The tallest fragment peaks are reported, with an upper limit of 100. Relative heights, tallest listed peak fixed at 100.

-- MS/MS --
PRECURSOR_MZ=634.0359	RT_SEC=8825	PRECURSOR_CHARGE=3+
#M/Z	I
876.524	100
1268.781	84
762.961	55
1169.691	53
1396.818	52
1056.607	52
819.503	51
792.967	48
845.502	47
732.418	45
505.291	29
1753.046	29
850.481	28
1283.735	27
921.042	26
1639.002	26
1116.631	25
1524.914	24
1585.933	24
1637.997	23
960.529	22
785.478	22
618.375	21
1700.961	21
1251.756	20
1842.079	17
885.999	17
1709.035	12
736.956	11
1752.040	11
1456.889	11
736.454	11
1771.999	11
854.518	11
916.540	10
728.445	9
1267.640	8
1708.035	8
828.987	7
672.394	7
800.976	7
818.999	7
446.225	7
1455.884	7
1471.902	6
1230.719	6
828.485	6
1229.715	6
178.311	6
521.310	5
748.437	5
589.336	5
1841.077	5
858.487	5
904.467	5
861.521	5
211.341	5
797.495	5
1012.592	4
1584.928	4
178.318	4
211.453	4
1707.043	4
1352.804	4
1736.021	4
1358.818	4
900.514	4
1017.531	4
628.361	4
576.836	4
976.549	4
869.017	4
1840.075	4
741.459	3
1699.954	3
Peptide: LADEIIIRDLNIKINF
Certainty: 99%
Modified residues: none; Source protein: Uromodulin (UMOD, P07911); Protein positions: 408-423; Measured neutral mass: 1899.086 Da; Order not shown by the fragments: none
Fragment annotation:
521.31 y4
748.44 y6 +NI
861.52 y7 +L
976.55 y8 +D
1358.82 y11 +IIR
1471.90 y12 +I
736.45 y12^2
800.98 y13^2 +E
858.49 y14^2 +D
505.29 z4
618.38 z5 +I
732.42 z6 +N
845.50 z7 +L
960.53 z8 +D
1116.63 z9 +R
1229.72 z10 +I
1455.88 z12 +II
728.45 z12^2
1584.93 z13 +E
792.97 z13^2
1699.95 z14 +D
850.48 z14^2
886.00 z15^2 +A
576.84 b10^2
446.23 c4
672.39 c6 +II
785.48 c7 +I
1056.61 c9 +RD
1169.69 c10 +L
1283.74 c11 +N
1396.82 c12 +I
1524.91 c13 +K
762.96 c13^2
1638.00 c14 +I
819.50 c14^2
1752.04 c15 +N
876.52 c15^2
1230.72 z10+H
1456.89 z12+H
1585.93 z13+H
1700.96 z14+H
1772.00 z15+H
628.36 prec-NH3^3
736.96 y12^2 isotope
1639.00 c14 isotope

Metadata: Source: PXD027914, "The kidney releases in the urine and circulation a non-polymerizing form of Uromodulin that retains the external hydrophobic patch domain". Taxon: Homo sapiens. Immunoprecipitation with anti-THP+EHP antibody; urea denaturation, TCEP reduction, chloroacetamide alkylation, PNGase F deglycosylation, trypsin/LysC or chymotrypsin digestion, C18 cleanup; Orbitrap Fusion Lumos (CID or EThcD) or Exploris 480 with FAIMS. Proteins were digested with chymotrypsin. Which fragmentation method? EThcD.